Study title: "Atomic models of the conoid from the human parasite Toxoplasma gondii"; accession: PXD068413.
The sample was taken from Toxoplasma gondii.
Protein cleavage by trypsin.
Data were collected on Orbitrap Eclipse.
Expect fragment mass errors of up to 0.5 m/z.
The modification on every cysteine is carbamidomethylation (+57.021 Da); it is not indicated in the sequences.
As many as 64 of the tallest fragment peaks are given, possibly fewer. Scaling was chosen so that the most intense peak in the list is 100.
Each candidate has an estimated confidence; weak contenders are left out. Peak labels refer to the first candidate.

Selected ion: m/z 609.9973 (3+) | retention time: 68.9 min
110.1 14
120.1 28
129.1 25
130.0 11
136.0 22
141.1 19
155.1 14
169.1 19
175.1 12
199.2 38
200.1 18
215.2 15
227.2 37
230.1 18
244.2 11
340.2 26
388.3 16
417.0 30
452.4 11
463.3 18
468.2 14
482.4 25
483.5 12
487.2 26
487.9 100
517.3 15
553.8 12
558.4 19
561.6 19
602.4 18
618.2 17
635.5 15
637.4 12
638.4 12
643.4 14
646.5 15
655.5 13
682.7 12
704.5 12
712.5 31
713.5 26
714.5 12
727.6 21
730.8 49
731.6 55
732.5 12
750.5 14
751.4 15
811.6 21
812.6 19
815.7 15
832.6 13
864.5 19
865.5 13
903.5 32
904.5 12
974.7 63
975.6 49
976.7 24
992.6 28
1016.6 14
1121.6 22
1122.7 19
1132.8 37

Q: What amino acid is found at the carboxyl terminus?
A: R, arginine.

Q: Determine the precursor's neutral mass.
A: Take the m/z, subtract 1.00728, multiply what remains by 3, and you get 1826.970 Da.

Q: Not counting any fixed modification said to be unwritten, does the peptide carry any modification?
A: None to report.

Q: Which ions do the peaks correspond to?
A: 175.1 y_1 | 602.4 y_5 | 974.7 y_8 | 1121.6 y_9 | 561.6 y_9^2+ | 618.2 y_10^2+ | 682.7 y_11^2+ | 730.8 y_12^2+ | 129.1 b_2 | 712.5 y_6-18 | 487.9 y_8^2+ or y_12^3+ | 120.1 F immonium | 975.6 y_8 iso1 | 1122.7 y_9 iso1

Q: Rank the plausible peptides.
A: GAAPAPEIFPFQAEVKR (very high, 99%)

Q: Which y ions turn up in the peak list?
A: y1, y5, y8, y9, y10, y11 and y12.